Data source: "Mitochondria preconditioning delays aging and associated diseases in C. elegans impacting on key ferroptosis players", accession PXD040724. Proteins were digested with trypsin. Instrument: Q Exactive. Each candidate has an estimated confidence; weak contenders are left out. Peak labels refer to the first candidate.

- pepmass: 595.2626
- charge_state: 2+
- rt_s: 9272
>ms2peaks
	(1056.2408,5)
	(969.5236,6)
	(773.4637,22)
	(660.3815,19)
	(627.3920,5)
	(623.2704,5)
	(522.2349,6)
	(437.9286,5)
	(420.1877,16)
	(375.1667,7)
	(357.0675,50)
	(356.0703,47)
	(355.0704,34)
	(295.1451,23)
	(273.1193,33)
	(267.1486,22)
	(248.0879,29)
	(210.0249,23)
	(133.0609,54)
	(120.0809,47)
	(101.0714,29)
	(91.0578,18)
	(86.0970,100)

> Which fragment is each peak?
* 86.0970 = L/I immonium
* 101.0714 = Q immonium
* 120.0809 = F immonium
* 133.0609 = y1
* 248.0879 = y2
* 267.1486 = int FF-28
* 273.1193 = b3
* 295.1451 = int FF
* 420.1877 = b4
* 623.2704 = y5

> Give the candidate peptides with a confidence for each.
#1 SGQFFFLDDN (0.99)